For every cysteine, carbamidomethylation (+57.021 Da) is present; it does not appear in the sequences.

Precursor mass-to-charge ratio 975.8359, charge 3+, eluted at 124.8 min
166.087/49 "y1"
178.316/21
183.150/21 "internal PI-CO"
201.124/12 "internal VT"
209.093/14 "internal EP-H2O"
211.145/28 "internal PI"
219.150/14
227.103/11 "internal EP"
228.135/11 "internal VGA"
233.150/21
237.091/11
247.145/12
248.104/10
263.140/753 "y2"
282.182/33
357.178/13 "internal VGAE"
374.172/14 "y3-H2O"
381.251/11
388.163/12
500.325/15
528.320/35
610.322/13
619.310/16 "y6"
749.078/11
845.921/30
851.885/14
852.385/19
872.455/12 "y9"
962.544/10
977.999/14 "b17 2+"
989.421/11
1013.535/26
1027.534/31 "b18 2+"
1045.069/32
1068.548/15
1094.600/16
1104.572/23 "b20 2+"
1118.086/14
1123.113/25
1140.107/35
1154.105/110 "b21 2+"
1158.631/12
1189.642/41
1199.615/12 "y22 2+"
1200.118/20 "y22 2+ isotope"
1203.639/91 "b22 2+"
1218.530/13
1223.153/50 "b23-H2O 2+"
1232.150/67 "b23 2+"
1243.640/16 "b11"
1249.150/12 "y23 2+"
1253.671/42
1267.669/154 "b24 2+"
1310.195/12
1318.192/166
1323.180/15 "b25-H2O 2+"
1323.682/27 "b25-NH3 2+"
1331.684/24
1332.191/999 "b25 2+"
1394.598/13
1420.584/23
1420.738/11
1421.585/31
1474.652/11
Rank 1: MSPIVTISREEGLCQPRVPGVVGAEPF - 90%
Modified residues: only the fixed ones
Chemical formula: C128H209N35O39S2
Calculated mass: 2924.4888 Da
Precursor error: -1.0 ppm
Bonds covered: 12 of 26
Source protein: FRAS1-related extracellular matrix protein 2 (FREM2, Q5SZK8)
Organism: Homo sapiens
Observed mass: 2924.486 Da
Residues the ladder does not order: M1-I4, T6-E11, G12-R17, P19-G20

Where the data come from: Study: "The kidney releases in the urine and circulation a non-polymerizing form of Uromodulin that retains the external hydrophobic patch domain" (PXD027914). Species sampled: Homo sapiens. Sample details: method: Orbitrap Fusion Lumos, chymotrypsin digest, EThcD. Digestion was done with chymotrypsin. Fragmentation method: HCD.